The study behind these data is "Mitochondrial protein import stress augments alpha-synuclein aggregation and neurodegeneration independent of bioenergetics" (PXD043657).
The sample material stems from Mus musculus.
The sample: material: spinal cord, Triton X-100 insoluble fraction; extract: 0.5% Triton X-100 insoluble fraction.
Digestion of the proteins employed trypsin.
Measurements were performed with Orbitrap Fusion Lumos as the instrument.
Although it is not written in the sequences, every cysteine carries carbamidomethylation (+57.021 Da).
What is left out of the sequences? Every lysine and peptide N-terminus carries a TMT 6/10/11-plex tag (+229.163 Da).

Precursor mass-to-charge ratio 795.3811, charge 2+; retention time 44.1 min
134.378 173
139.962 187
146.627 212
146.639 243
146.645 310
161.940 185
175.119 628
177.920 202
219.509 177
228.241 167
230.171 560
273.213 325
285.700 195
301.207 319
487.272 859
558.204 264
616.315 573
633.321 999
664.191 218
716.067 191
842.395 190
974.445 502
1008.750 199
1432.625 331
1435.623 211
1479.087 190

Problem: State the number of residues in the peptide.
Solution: The peptide is 12 residues long.

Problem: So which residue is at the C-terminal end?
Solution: Residue: arginine (R).

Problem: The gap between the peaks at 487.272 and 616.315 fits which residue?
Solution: The gap comes to 129.043. The residue that fits is glutamate (E), residue mass 129.043.

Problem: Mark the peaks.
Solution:
y1 +R	175.119
y5	633.321
y8 +PED	974.445
b1 +A	301.207
b3 +AD	487.272
b4 +E	616.315
a1	273.213
internal PEDSE	558.204
intact tag	230.171

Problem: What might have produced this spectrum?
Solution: AADEPEDSELER (confidence 99%)